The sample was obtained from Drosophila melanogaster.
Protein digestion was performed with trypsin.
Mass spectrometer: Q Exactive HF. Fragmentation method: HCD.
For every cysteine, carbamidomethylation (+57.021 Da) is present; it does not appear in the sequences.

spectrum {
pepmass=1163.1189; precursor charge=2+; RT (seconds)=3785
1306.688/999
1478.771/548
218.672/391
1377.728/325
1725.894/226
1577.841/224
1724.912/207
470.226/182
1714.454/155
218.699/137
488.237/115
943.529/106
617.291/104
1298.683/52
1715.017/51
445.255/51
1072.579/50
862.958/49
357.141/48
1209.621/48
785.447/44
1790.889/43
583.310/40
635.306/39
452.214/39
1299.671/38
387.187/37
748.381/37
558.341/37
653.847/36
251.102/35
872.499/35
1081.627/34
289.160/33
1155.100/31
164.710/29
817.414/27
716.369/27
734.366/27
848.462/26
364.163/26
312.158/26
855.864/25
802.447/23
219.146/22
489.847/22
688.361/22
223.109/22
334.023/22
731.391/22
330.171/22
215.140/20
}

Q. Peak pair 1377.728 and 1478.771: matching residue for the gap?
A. The distance between the peaks is 101.043, which fits the residue mass of threonine (T), 101.048.

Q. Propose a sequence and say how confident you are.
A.
* ISADTIFVTAPHEASGGIIGVNR	0.99

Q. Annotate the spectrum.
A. 289.160 -> y(2) | 445.255 -> y(4) | 558.341 -> y(5) | 785.447 -> y(8) | 872.499 -> y(9) | 943.529 -> y(10) | 1072.579 -> y(11) | 1209.621 -> y(12) | 1306.688 -> y(13) | 653.847 -> y(13)^2 | 1377.728 -> y(14) | 1478.771 -> y(15) | 1577.841 -> y(16) | 1724.912 -> y(17) | 862.958 -> y(17)^2 | 387.187 -> b(4) | 488.237 -> b(5) | 748.381 -> b(7) | 470.226 -> b(5)-18 | 583.310 -> b(6)-18 | 215.140 -> int TI | 364.163 -> int PHE

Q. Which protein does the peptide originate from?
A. Clathrin heavy chain (Chc, P29742), residues 298 to 320.